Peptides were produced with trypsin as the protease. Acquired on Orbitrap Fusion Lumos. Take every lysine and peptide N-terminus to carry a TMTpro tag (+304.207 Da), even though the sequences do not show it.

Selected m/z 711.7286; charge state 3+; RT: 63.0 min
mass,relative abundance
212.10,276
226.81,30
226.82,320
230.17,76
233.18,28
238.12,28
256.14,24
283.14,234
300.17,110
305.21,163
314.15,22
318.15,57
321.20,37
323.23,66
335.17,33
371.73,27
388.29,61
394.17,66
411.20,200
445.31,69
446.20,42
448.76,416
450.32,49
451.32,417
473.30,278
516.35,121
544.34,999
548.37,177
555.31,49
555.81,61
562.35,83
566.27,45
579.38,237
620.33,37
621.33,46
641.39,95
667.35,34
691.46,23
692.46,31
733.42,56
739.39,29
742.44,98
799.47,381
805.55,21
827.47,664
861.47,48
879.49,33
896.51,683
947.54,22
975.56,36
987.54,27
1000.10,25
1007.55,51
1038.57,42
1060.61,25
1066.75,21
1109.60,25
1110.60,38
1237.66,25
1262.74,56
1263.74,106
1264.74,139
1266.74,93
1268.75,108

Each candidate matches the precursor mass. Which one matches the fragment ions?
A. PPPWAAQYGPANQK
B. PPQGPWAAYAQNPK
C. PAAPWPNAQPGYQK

Option C, PAAPWPNAQPGYQK. A count of matched b and y ions gives 2 for A, 4 for B and 13 for C.

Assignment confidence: 0.99
Labelled peaks: b3 = 544.34, y5 = 896.51, b5 = 827.47, y1 = 451.32, y5++ = 448.76, a5 = 799.47, b2 = 473.30, internal PN = 212.10, y2 = 579.38, internal PNA = 283.14, internal PNAQ = 411.20, whole tag = 305.21, a3 = 516.35, y3 = 742.44, b4 = 641.39, y2-NH3 = 562.35, a2 = 445.31, internal PGY = 318.15, y6-NH3 = 1007.55, internal PWPNA = 566.27, b7 = 1038.57, internal QPGY = 446.20, y5-NH3 = 879.49, y3++ = 371.73, b9 = 1237.66, b8 = 1109.60, internal NAQ = 314.15